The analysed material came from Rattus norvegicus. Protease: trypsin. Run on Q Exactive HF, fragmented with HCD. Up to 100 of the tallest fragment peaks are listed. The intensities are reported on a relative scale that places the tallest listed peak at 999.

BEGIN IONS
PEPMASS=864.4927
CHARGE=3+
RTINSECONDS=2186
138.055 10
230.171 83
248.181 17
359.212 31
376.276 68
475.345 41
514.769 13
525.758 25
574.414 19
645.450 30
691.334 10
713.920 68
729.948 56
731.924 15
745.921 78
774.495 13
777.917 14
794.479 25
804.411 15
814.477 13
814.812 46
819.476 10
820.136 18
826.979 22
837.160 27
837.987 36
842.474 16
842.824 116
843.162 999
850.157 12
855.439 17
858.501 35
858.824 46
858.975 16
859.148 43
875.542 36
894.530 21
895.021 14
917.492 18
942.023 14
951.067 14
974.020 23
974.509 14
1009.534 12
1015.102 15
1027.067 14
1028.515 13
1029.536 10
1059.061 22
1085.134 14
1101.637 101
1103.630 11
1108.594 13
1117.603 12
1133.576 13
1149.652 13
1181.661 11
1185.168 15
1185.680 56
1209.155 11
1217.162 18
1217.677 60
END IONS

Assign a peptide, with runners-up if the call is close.
(+229.16)-EGM(+15.99)QLISEK(+229.16)PETEAVVK(+229.16)
Certainty: high, 99%

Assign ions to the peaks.
ion	m/z
intact tag	230.171
b1	359.212
y1	376.276
y2	475.345
y3	574.414
y4	645.450
b4	691.334
y9(2+)	729.948
b9(2+)	745.921
y5	774.495
y10(2+)	794.479
b5	804.411
y11(2+)	837.987
p-CH4SO(3+)	843.162
p-H2O(3+)	858.501
p-NH3(3+)	858.824
b11(2+)	858.975
y6	875.542
y12(2+)	894.530
b6	917.492
y13(2+)	951.067
b13(2+)	974.020
b14(2+)	1009.534
y14(2+)	1015.102
b15(2+)	1059.061
y8	1101.637
b16(2+)	1108.594
b8	1133.576